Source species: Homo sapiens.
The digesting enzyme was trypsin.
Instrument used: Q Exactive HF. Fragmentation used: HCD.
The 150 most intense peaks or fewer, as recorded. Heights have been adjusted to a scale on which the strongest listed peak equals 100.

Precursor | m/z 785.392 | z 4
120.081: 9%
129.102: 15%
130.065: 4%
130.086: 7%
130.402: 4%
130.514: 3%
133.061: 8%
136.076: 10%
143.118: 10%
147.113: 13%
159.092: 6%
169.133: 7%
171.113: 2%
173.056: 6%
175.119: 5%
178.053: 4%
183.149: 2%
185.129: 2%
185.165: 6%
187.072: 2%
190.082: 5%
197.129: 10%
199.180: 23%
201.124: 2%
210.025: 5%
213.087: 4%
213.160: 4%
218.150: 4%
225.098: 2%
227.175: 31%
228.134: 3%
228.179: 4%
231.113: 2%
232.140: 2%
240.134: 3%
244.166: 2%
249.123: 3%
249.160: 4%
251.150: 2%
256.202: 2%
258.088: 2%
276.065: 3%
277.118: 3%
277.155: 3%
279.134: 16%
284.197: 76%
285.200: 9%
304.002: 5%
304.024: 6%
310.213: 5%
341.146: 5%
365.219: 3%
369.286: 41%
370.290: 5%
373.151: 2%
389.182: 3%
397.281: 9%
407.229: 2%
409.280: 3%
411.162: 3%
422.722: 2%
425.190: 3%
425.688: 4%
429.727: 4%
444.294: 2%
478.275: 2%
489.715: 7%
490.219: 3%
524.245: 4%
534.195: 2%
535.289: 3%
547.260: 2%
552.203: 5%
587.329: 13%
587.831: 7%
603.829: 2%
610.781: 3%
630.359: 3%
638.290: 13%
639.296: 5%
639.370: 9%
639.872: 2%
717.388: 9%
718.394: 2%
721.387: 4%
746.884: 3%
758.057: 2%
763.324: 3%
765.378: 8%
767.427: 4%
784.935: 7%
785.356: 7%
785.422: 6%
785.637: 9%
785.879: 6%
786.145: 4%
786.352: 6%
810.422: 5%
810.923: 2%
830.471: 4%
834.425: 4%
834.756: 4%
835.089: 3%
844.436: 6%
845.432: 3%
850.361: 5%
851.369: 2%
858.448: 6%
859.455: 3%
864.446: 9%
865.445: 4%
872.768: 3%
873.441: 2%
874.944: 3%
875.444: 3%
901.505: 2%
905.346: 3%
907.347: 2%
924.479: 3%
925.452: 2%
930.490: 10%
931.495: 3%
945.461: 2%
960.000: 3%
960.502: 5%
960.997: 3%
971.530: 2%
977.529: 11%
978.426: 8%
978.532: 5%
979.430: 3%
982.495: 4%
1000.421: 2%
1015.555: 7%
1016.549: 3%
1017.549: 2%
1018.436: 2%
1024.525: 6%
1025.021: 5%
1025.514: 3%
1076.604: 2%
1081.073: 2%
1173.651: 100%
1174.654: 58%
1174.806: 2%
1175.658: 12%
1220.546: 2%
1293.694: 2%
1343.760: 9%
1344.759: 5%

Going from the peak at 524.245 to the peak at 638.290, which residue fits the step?
The gap comes to 114.045. The residue that fits is asparagine (N), residue mass 114.043.

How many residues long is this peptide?
27 residues long.

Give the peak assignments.
147.113 y1
218.150 y2
365.219 y3
721.387 y6
858.448 y7
429.727 y7^2
971.530 y8
810.422 y13^2
874.944 y14^2
924.479 y15^2
960.000 y16^2
1024.525 y17^2
1081.073 y18^2
834.425 y21^3
411.162 b4
524.245 b5
638.290 b6
850.361 b8
425.688 b8^2
978.426 b9
489.715 b9^2
1220.546 b11
610.781 b11^2
925.452 b24^3
129.102 y1-H2O
130.086 y1-NH3
201.124 y2-NH3
120.081 imm. F
136.076 imm. Y
490.219 b9^2 13C
639.296 b6 13C
810.923 y13^2 13C
834.756 y21^3 13C
835.089 y21^3 13C2
851.369 b8 13C
859.455 y7 13C
875.444 y14^2 13C
960.502 y16^2 13C
960.997 y16^2 13C2
979.430 b9 13C
1025.021 y17^2 13C
1025.514 y17^2 13C2

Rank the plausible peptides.
SGEHLNPDQLEAVEKYEEVLHNLEFAK (firm, 99%)
Probable second peptide in the scan: ILGIPVIVTEQYPK, 2+, precursor 785.47. Ions: b2 227.175, y2 244.166, b3 284.197, b4 397.281, y3 407.229, y4 535.289, y6 765.378, y7 864.446, y8 977.529, y9 1076.604, y10 1173.651, y12 1343.760